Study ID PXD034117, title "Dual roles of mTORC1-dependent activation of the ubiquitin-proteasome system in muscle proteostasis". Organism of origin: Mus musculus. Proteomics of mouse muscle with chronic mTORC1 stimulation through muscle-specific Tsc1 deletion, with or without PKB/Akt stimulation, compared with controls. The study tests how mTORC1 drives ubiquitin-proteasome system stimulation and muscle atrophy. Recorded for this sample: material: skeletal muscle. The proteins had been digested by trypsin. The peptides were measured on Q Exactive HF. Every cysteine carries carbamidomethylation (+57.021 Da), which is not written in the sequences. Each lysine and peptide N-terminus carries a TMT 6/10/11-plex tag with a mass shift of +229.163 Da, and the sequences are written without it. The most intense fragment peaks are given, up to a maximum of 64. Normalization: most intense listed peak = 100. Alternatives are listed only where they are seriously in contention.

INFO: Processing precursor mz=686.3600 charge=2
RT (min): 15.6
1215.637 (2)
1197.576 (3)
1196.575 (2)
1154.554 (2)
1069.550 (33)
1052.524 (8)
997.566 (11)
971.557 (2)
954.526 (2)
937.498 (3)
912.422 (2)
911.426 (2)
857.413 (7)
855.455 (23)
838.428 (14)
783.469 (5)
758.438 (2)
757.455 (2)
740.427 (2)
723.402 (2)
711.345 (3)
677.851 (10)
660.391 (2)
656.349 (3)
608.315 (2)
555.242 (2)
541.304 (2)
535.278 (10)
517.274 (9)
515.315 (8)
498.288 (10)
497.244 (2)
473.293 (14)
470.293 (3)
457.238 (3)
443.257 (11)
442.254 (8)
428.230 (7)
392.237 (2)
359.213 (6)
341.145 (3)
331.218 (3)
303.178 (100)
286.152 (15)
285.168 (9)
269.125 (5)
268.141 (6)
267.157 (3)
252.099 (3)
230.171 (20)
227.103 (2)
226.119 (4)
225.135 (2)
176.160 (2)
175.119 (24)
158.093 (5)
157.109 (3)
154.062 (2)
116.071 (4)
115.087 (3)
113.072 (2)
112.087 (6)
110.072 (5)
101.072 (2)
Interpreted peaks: 175.119: y_1, 303.178: y_2, 517.274: y_4, 857.413: y_7, 359.213: b_1, 515.315: b_2, 740.427: b_4, 855.455: b_5, 428.230: b_5^2, 954.526: b_6, 1069.550: b_7, 535.278: b_7^2, 157.109: y_1-H2O, 158.093: y_1-NH3, 285.168: y_2-H2O, 286.152: y_2-NH3, 498.288: b_2-NH3, 723.402: b_4-NH3, 838.428: b_5-NH3, 937.498: b_6-NH3, 1052.524: b_7-NH3, 331.218: a_1, 677.851: prec-NH3^2, 226.119: int. PQ, 341.145: int. PQD, 497.244: int. RPQD, 555.242: int. PQDVD, 101.072: Imm-Q, 112.087: Imm-R-NH3, 230.171: cleaved tag
Assignment: ERPQDVDQR
Certainty: 90%
Modifications: only the fixed ones | Calculated mass: 1370.7105 Da | Mass error: -3.7 ppm | Backbone bonds with an ion: 7 of 8 | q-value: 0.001 | From protein: RAC-alpha serine/threonine-protein kinase (Akt1, P31750) | Taxon: Mus musculus | Order not shown by the fragments: P3-Q4